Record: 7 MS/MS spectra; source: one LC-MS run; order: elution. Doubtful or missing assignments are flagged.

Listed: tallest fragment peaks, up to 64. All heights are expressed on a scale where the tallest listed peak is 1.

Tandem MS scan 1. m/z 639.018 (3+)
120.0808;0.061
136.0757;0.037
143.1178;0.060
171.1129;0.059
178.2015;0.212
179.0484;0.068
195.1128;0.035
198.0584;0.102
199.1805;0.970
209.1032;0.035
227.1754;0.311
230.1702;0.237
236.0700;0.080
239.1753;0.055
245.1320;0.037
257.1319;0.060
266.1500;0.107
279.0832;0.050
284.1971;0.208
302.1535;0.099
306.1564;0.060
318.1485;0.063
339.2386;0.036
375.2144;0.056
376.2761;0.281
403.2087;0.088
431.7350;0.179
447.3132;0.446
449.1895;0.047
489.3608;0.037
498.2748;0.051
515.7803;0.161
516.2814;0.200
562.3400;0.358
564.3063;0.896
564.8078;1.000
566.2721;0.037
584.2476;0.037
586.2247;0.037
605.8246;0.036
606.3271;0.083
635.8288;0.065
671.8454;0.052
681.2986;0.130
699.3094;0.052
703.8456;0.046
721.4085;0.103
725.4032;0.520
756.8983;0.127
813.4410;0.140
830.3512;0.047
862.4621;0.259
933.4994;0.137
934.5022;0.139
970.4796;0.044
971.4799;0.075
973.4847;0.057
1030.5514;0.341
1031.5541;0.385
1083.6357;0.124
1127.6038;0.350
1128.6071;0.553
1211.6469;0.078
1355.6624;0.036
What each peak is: 376.28 -> y1 +K(+229.16); 447.31 -> y2 +A; 562.34 -> y3 +D; 725.40 -> y4 +Y; 862.46 -> y5 +H; 431.74 -> y5^2; 933.50 -> y6 +A; 1030.55 -> y7 +P; 515.78 -> y7^2; 1127.60 -> y8 +P; 564.31 -> y8^2; 227.18 -> b2 +LI; 199.18 -> a2; 143.12 -> int(LG-CO); 171.11 -> int(LG); 195.11 -> int(PP); 209.10 -> int(AH); 266.15 -> int(PPA); 279.08 -> int(M(+15.99)M); 284.20 -> int(ILG); 306.16 -> int(PAH); 318.15 -> int(GLM(+15.99)); 403.21 -> int(PPAH); 449.19 -> int(GLM(+15.99)M); 566.27 -> int(PPAHY); 584.25 -> int(PAHYD); 681.30 -> int(PPAHYD); 136.08 -> immonium Y; 230.17 -> tag ion; 516.28 -> y7^2 M+1; 564.81 -> y8^2 M+1; 934.50 -> y6 M+1; 1031.55 -> y7 M+1
Potential peptides: {"LILGLM(+15.99)MPPAHYDAK(+229.16)": "60%", "LILGLMM(+15.99)PPAHYDAK(+229.16)": "35%"}
The doubt is over which residue is modified.

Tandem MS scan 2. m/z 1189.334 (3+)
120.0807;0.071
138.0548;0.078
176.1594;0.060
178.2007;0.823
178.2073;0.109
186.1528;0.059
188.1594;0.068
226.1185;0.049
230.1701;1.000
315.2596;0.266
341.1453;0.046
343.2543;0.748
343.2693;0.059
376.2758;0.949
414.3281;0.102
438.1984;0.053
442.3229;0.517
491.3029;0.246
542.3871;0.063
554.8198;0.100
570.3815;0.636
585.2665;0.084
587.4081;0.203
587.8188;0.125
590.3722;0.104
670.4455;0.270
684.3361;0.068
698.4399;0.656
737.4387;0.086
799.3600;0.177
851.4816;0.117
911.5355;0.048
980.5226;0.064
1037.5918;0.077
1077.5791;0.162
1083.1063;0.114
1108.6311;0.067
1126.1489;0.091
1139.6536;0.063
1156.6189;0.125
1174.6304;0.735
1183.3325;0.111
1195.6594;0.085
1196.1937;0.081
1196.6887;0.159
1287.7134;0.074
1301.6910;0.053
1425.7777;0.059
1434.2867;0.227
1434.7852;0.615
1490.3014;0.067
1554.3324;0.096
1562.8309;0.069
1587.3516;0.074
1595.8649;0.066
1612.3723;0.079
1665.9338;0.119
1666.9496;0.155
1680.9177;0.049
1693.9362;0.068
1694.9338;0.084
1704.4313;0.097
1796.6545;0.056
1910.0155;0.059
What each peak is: 376.28 -> y1 +K(+229.16); 491.30 -> y2 +D; 590.37 -> y3 +V; 737.44 -> y4 +F; 851.48 -> y5 +N; 980.52 -> y6 +E; 1077.58 -> y7 +P; 1174.63 -> y8 +P; 587.82 -> y8^2; 1287.71 -> y9 +L; 1434.29 -> y24^2; 343.25 -> b1 +(+229.16)-L; 442.32 -> b2 +V; 570.38 -> b3 +Q; 698.44 -> b4 +Q; 1037.59 -> b7 +PQN; 1108.63 -> b8 +A; 1195.66 -> b9 +S; 1083.11 -> b18^2; 1139.65 -> b19^2 +I; 1196.19 -> b20^2 +L; 1156.62 -> y8-H2O; 1126.15 -> y18-H2O^2; 1425.78 -> b11-H2O; 315.26 -> a1; 414.33 -> a2; 542.39 -> a3; 670.45 -> a4; 1183.33 -> parent-NH3^3; 226.12 -> int(QP); 341.15 -> int(PEN); 438.20 -> int(PPEN); 585.27 -> int(PPENF); 684.34 -> int(PPENFV); 120.08 -> immonium F; 230.17 -> tag ion; 1196.69 -> b20^2 M+1; 1434.79 -> y24^2 M+1
Potential peptides: {"(+229.16)-LVQQPQNASTFINRPALGILPPENFVDK(+229.16) picked at isotope +1": "75%", "(+229.16)-LVQQPQNASTFIN(+0.98)RPALGILPPENFVDK(+229.16)": "10%", "other": "15%"}
The extra dalton could be deamidation or an isotope peak.

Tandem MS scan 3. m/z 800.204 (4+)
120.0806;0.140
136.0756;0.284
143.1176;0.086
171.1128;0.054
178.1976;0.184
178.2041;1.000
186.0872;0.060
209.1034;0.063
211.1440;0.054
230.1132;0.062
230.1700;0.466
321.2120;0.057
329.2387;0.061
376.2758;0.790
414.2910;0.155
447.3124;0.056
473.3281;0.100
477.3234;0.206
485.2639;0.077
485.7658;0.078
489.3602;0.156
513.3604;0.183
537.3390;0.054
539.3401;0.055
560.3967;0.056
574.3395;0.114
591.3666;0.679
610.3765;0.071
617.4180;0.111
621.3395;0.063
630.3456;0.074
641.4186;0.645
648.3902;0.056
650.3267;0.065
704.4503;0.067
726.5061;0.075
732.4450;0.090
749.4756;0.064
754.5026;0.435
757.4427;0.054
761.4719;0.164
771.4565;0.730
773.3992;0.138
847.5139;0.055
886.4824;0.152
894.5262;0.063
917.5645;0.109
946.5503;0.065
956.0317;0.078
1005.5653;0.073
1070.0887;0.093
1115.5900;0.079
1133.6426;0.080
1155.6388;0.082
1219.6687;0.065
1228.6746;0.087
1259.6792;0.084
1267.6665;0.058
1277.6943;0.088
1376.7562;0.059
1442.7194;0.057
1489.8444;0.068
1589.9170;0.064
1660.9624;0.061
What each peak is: 376.28 -> y1 +K(+229.16); 477.32 -> y2 +T; 591.37 -> y3 +N; 704.45 -> y4 +I; 761.47 -> y5 +G; 946.55 -> y7 +GQ; 414.29 -> b2 +(+229.16)-AL; 513.36 -> b3 +V; 641.42 -> b4 +Q; 754.50 -> b5 +I; 917.56 -> b6 +Y; 1133.64 -> b8 +TD; 1277.69 -> b10 +GS; 1376.76 -> b11 +V; 1489.84 -> b12 +L; 956.03 -> b17^2; 1005.57 -> b18^2 +V; 1070.09 -> b19^2 +E; 574.34 -> y3-NH3; 1259.68 -> b10-H2O; 726.51 -> a5; 143.12 -> int(VA-CO); 171.11 -> int(VA); 186.09 -> int(GQ); 209.10 -> int(AH); 136.08 -> immonium Y; 230.17 -> tag ion
Potential peptides: {"(+229.16)-ALVQIYTDGSVLVAHGGVELGQGINTK(+229.16)": "99%"}
Modifications: a TMT 6/10/11-plex tag on the N-terminus and a TMT 6/10/11-plex tag on K27
Share of listed intensity explained: 54%
Bond coverage: 18 of 26
Residues the ladder does not order: A1-L2, T7-D8, G9-S10, V13-G17, G21-Q22

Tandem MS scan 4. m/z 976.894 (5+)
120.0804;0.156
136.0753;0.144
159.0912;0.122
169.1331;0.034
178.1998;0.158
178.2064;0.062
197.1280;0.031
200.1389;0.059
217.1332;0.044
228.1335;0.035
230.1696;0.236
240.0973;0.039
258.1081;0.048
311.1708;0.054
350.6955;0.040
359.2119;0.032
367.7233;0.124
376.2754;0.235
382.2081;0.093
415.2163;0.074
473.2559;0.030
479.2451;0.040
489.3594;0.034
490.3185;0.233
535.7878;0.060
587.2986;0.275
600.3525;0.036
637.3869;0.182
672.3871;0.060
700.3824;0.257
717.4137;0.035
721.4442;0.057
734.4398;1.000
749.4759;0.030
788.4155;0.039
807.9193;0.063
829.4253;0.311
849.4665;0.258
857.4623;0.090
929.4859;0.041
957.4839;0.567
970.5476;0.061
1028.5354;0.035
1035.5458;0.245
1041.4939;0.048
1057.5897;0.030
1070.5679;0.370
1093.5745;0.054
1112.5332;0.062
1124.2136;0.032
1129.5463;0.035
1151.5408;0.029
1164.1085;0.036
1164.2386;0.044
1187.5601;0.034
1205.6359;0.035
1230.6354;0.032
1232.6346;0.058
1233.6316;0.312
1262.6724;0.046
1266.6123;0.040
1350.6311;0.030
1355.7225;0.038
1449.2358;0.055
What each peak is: 376.28 -> y1 +K(+229.16); 490.32 -> y2 +N; 637.39 -> y3 +F; 734.44 -> y4 +P; 367.72 -> y4^2; 849.47 -> y5 +D; 1035.55 -> y6 +W; 1262.67 -> y8 +NI; 359.21 -> b1 +(+229.16)-E; 473.26 -> b2 +N; 587.30 -> b3 +N; 700.38 -> b4 +I; 829.43 -> b5 +E; 957.48 -> b6 +Q; 1070.57 -> b7 +I; 1233.63 -> b8 +Y; 1124.21 -> b29^3; 717.41 -> y4-NH3; 672.39 -> a4; 929.49 -> a6; 1205.64 -> a8; 169.13 -> int(PV-CO); 197.13 -> int(PV); 200.14 -> int(NI-CO); 228.13 -> int(NI); 240.10 -> int(EQ-H2O); 258.11 -> int(EQ); 311.17 -> int(PVN); 382.21 -> int(PVNA); 120.08 -> immonium F; 136.08 -> immonium Y; 159.09 -> immonium W; 230.17 -> tag ion
Potential peptides: {"(+229.16)-ENNIEQIYPVNAISFHNIHNTFATGGSDGFVNIWDPFNK(+229.16) picked at isotope +2": "75%", "(+229.16)-ENNIEQIYPVNAISFHN(+0.98)IHNTFATGGSDGFVNIWDPFNK(+229.16) picked at isotope +1": "10%", "other": "15%"}
The extra dalton could be deamidation or an isotope peak.

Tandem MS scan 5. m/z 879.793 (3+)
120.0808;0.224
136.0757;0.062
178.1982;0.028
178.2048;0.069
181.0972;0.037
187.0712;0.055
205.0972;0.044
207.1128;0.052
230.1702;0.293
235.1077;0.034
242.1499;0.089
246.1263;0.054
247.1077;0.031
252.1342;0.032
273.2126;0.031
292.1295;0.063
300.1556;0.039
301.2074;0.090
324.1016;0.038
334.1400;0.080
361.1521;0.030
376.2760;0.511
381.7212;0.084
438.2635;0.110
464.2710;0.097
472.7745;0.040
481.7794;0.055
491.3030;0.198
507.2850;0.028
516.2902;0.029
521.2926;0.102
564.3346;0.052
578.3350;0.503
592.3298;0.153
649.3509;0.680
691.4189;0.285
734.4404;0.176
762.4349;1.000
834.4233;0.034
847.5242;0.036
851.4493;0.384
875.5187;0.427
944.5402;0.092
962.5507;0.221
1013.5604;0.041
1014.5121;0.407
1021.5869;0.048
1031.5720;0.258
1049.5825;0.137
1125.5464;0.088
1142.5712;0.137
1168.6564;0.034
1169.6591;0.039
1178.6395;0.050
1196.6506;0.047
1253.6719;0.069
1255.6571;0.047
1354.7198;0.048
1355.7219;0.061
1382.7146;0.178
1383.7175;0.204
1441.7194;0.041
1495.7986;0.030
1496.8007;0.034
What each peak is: 376.28 -> y1 +K(+229.16); 491.30 -> y2 +D; 578.34 -> y3 +S; 691.42 -> y4 +L; 851.45 -> y5 +C(+57.02); 1014.51 -> y6 +Y; 1142.57 -> y7 +Q; 1255.66 -> y8 +L; 1441.72 -> y10 +GE; 301.21 -> b1 +(+229.16)-A; 464.27 -> b2 +Y; 521.29 -> b3 +G; 592.33 -> b4 +A; 649.35 -> b5 +G; 762.43 -> b6 +L; 875.52 -> b7 +L; 962.55 -> b8 +S; 1049.58 -> b9 +S; 1196.65 -> b10 +F; 1253.67 -> b11 +G; 1382.71 -> b12 +E; 1495.80 -> b13 +L; 834.42 -> y5-NH3; 1125.55 -> y7-NH3; 944.54 -> b8-H2O; 1031.57 -> b9-H2O; 1178.64 -> b10-H2O; 273.21 -> a1; 564.33 -> a4; 734.44 -> a6; 847.52 -> a7; 1021.59 -> a9; 1168.66 -> a10; 1354.72 -> a12; 187.07 -> int(GE); 205.10 -> int(FG); 207.11 -> int(SF-CO); 235.11 -> int(SF); 242.15 -> int(LQ); 292.13 -> int(QY); 300.16 -> int(GEL); 324.10 -> int(YC(+57.02)); 334.14 -> int(FGE); 361.15 -> int(C(+57.02)LS); 120.08 -> immonium F; 136.08 -> immonium Y; 230.17 -> tag ion; 1169.66 -> a10 M+1; 1355.72 -> a12 M+1; 1383.72 -> b12 M+1; 1496.80 -> b13 M+1
Potential peptides: {"(+229.16)-AYGAGLLSSFGELQYC(+57.02)LSDK(+229.16)": "99%"}
Modifications: a TMT 6/10/11-plex tag on the N-terminus, carbamidomethylation on C16 and a TMT 6/10/11-plex tag on K20
Share of listed intensity explained: 93%
Bond coverage: 19 of 19
Residues the ladder does not order: none

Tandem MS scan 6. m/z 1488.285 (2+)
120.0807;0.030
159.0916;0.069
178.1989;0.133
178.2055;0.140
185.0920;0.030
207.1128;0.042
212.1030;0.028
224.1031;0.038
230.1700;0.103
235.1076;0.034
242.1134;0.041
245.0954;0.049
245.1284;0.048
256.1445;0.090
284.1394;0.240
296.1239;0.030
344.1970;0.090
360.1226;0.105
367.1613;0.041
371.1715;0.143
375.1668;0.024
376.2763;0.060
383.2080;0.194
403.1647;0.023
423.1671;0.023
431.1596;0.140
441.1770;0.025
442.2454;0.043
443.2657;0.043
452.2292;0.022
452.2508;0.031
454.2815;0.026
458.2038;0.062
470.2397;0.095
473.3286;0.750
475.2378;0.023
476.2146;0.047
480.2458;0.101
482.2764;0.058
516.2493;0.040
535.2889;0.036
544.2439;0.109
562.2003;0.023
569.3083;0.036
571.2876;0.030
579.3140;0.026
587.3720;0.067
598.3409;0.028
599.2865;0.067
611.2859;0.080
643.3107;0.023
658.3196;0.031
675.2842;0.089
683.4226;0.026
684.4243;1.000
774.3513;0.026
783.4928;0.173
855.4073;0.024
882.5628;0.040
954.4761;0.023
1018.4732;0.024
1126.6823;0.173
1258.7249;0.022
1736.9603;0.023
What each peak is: 376.28 -> y1 +K(+229.16); 473.33 -> y2 +P; 587.37 -> y3 +N; 684.42 -> y4 +P; 783.49 -> y5 +V; 882.56 -> y6 +V; 1126.68 -> y8 +PF; 235.11 -> b2 +SF; 1736.96 -> y14-CH4SO; 375.17 -> b4-H2O; 476.21 -> b5-H2O; 207.11 -> a2; 185.09 -> int(SP); 212.10 -> int(PN); 245.10 -> int(M(+15.99)P); 245.13 -> int(PF); 256.14 -> int(PW-CO); 284.14 -> int(PW); 344.20 -> int(PFV); 371.17 -> int(SPW); 383.21 -> int(PWV); 443.27 -> int(PFVV); 470.24 -> int(SPWV); 482.28 -> int(PWVV); 675.28 -> int(PMDALM(+15.99)); 120.08 -> immonium F; 159.09 -> immonium W; 230.17 -> tag ion
Potential peptides: {"SFGTTISPWVVPMDALM(+15.99)PFVVPNPK(+229.16)": "65%", "SFGTTISPWVVPM(+15.99)DALMPFVVPNPK(+229.16)": "25%"}
The doubt is over which residue is modified.

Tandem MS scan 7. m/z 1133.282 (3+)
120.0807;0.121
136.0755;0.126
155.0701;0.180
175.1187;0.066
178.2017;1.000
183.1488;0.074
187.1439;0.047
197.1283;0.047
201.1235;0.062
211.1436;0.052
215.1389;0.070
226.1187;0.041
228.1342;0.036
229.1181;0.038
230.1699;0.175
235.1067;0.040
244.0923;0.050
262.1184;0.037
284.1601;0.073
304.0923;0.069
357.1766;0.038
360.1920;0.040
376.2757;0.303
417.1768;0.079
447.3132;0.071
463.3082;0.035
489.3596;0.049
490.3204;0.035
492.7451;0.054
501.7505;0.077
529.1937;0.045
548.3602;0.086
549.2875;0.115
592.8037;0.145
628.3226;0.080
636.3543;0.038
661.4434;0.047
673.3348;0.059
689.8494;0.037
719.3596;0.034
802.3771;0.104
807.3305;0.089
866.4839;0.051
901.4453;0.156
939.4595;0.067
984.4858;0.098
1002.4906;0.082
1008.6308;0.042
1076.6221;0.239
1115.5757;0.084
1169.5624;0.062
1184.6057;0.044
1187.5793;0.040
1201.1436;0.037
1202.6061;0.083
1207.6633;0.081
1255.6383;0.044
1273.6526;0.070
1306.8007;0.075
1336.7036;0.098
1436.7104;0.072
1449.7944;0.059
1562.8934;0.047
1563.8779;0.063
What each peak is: 175.12 -> y1 +R; 866.48 -> y8; 1076.62 -> y10 +PL; 1207.66 -> y11 +M; 1336.70 -> y12 +E; 1449.79 -> y13 +L; 673.33 -> b5; 802.38 -> b6 +E; 901.45 -> b7 +V; 1002.49 -> b8 +T; 1115.58 -> b9 +L; 1202.61 -> b10 +S; 1273.65 -> b11 +A; 1436.71 -> b12 +Y; 984.49 -> b8-H2O; 1184.61 -> b10-H2O; 1255.64 -> b11-H2O; 136.08 -> immonium Y; 230.17 -> tag ion
Potential peptides: {"(+229.16)-GGVDDEVTLSAYITIALLEMPLPVTHSAVR picked at isotope +1": "99%"}
Modifications: a TMT 6/10/11-plex tag on the N-terminus
Share of listed intensity explained: 31%
Bond coverage: 14 of 29
Residues the ladder does not order: G1-D5, I13-L17, P21-L22, P23-V29

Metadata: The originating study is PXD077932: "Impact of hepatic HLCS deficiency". Origin (species): Mus musculus. Sample details: run type: fraction series; material: liver; genotype: Hlcs floxed; time: 24 h fasted; tmt mix: eGFP-injected control and iCre-injected Hlcs liver knockout; fraction: 11. Protein digestion was performed with trypsin. Mass spectrometer Orbitrap Fusion Lumos, fragmentation HCD.